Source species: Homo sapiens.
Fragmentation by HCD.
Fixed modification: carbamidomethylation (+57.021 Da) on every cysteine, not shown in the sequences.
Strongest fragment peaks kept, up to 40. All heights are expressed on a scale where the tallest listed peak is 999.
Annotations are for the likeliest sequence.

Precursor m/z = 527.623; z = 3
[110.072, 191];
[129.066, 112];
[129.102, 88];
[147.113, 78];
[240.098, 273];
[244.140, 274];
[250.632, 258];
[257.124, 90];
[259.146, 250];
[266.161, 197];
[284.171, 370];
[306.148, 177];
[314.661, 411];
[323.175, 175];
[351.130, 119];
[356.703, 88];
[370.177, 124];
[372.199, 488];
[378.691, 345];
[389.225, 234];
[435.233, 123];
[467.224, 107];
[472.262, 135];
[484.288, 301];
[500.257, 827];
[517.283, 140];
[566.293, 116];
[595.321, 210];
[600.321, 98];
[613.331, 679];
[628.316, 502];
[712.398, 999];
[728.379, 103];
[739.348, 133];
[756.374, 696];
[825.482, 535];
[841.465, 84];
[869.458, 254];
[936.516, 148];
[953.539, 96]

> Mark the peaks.
| m/z | ion |
|---|---|
| 147.113 | y1+ |
| 284.171 | y2+ |
| 484.288 | y4+ |
| 613.331 | y5+ |
| 712.398 | y6+ |
| 356.703 | y6++ |
| 825.482 | y7+ |
| 953.539 | y8+ |
| 244.140 | b2+ |
| 372.199 | b3+ |
| 500.257 | b4+ |
| 250.632 | b4++ |
| 628.316 | b5+ |
| 314.661 | b5++ |
| 756.374 | b6+ |
| 378.691 | b6++ |
| 869.458 | b7+ |
| 435.233 | b7++ |
| 129.102 | y1-H2O+ |
| 266.161 | y2-H2O+ |
| 595.321 | y5-H2O+ |
| 936.516 | y8-NH3+ |
| 306.148 | b5-NH3++ |
| 739.348 | b6-NH3+ |
| 370.177 | b6-NH3++ |
| 472.262 | a4+ |
| 600.321 | a5+ |
| 728.379 | a6+ |
| 841.465 | a7+ |
| 257.124 | int QQ |
| 467.224 | int ESLH |
| 110.072 | imm(H) |

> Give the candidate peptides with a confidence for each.
RSQQQQLVESLHK (confident)

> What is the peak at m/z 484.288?
The peak at m/z 484.288 is the ion y4+, which here means the last 4 residues (SLHK), charge 1+.

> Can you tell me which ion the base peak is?
m/z 712.398 is identified as y6+, representing the last 6 residues (VESLHK), charge 1+.